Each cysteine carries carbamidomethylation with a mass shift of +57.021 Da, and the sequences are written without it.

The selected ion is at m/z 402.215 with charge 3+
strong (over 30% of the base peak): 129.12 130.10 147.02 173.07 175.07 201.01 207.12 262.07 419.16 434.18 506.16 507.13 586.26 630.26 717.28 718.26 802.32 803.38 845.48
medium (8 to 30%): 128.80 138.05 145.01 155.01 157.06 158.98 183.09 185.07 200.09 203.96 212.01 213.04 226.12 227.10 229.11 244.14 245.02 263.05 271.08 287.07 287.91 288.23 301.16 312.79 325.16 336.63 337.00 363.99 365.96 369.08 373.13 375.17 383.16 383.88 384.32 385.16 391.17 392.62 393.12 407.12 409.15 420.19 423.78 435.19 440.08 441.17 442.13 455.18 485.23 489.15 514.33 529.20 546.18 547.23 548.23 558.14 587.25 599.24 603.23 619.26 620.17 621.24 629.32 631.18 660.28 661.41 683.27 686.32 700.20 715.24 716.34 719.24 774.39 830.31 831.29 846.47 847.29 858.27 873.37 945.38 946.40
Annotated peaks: y1 (147.02), y2 (262.07), y3 (375.17), y4 (489.15), y5 (586.26), y9^2 (546.18), b2 (201.01), b5 (619.26), b7 (830.31), y1-H2O (129.12), b2-H2O (183.09), a2 (173.07)
Best candidate: LSFRDPNLDK (near certain)
Modified residues: none
Formula: C53H85N15O17
Share of listed intensity explained: 18%
Bond coverage: 7 of 9
Protein: Threonine--tRNA ligase (thrS, Q115S7)
Residues the ladder does not order: F3-D5

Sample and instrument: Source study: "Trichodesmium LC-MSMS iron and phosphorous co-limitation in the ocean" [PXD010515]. Taxon: Trichodesmium erythraeum IMS101. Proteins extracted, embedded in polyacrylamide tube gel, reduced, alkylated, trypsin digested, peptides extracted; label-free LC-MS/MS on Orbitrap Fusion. Experimental condition: strain: IMS101. Peptides were generated by digestion with trypsin. These spectra were measured on Orbitrap Fusion. MS2 resolution: low (0.5 m/z tolerance).